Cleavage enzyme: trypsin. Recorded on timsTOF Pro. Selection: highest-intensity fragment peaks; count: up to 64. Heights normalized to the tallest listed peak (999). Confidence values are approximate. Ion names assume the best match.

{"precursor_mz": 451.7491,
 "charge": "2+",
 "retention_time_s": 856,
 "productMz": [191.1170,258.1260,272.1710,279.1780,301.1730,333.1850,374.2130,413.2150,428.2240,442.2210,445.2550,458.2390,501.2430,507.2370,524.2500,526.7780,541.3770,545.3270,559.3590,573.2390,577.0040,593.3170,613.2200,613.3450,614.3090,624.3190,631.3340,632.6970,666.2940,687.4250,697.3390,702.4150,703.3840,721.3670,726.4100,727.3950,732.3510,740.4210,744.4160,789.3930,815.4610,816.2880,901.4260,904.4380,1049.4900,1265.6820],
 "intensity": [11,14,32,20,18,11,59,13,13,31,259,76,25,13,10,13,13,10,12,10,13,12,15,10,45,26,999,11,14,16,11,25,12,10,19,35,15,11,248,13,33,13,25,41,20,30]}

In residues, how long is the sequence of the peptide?
A total of 8 residues.

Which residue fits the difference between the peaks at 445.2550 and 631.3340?
Delta = 186.0790; match: tryptophan (W) (residue mass 186.0793).

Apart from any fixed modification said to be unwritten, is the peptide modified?
Nope.

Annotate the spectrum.
- 374.21: y3
- 445.26: y4
- 631.33: y5
- 744.42: y6
- 815.46: y7
- 458.24: b4
- 428.22: y4-17
- 614.31: y5-17
- 727.40: y6-17
- 258.13: int WA

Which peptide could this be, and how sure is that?
SAIWAAQR, secure, 99%

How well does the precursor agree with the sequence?
A theoretical m/z of 451.7458 puts the error at +7.4 ppm.

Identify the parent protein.
Desumoylating isopeptidase 1 (AM587_10017584, A0A0W8D708), residues 229 to 236; number of other genes with the same peptide: 2.